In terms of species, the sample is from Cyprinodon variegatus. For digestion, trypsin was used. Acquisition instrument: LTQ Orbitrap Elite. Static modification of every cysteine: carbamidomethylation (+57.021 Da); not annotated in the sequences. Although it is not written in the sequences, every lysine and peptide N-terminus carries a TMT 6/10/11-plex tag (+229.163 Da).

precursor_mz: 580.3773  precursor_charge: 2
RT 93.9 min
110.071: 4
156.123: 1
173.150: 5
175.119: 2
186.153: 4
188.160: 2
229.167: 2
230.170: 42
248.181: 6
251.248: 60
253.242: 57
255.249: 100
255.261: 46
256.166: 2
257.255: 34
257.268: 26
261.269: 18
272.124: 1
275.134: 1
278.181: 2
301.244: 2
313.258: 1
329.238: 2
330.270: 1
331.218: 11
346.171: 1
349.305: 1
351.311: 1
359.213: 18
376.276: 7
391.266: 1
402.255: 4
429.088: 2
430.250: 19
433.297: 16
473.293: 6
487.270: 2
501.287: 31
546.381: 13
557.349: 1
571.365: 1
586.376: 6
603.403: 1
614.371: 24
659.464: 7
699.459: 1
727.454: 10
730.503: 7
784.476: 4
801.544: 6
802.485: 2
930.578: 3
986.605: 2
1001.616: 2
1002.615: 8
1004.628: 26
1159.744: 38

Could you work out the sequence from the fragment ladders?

The precursor has m/z 580.3773 and charge 2+, which gives a neutral mass of 1158.740 Da.

From the C-terminus, the y series, with water plus one proton (19.018) as its origin:
y1 376.276: +357.258 = K(+229.16)
y2 433.297: +57.021 = G
y3 546.381: +113.084 = L/I
y4 659.464: +113.083 = L/I
y5 730.503: +71.039 = A
y6 801.544: +71.041 = A
Intact peptide (MH+) less the final y ion: 358.20 = E with the terminal +229.16

Stepping through the b ions from the N-terminus, beginning from a proton (1.007):
b1 359.213: +358.206 = E with the terminal +229.16
b2 430.250: +71.037 = A
b3 501.287: +71.037 = A
b4 614.371: +113.084 = L/I
b5 727.454: +113.083 = L/I
b6 784.476: +57.022 = G
Subtracting water and the last b ion from MH+: 357.26 = K(+229.16)

Peptide match EAALLGK; calc. mass 1158.738 Da. Telling L from I takes more than these masses.

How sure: 0.99
Annotated peaks: 230.17 tag ion; 1159.74 parent; 501.29 b3; 614.37 b4; 430.25 b2; 359.21 b1; 433.30 y2; 546.38 y3; 331.22 a1; 727.45 b5; 659.46 y4; 376.28 y1; 730.50 y5; 586.38 a4; 801.54 y6; 473.29 a3; 402.26 a2; 784.48 b6; 256.17 internal AAL; 571.37 parent-H2O^2; 699.46 a5